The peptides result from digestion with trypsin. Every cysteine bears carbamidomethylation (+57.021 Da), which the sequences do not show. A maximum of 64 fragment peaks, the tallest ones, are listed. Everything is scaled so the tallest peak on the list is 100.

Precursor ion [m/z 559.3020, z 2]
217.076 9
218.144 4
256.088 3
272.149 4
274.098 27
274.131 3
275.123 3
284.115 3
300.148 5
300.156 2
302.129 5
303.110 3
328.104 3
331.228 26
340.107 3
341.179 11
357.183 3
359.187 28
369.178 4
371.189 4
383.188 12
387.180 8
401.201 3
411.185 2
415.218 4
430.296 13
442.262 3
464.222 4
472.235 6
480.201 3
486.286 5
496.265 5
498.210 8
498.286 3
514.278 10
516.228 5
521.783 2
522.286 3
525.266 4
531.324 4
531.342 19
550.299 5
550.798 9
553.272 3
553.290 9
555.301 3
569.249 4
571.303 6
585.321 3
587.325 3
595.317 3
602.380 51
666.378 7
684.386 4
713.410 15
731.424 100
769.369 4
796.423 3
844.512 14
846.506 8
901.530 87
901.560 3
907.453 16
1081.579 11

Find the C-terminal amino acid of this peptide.
It is lysine (K).

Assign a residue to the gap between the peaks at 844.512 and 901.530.
Gap of 57.018 observed, consistent with residue mass 57.021 for glycine (G).

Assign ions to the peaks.
218.144 = y2 +AK, 331.228 = y3 +L, 430.296 = y4 +V, 531.342 = y5 +T, 602.380 = y6 +A, 731.424 = y7 +E, 844.512 = y8 +L, 901.530 = y9 +G, 217.076 = b2 +SE, 274.098 = b3 +G, 387.180 = b4 +L, 516.228 = b5 +E, 713.410 = y7-H2O, 442.262 = y9-H2O^2, 256.088 = b3-H2O, 369.178 = b4-H2O, 498.210 = b5-H2O, 569.249 = b6-H2O, 769.369 = b8-H2O, 359.187 = a4, 550.299 = precursor-H2O^2, 550.798 = precursor-NH3^2, 302.129 = internal-EAT, 371.189 = internal-GLEA, 401.201 = internal-EATV

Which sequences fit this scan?
#1 SEGLEATVLAK [99%]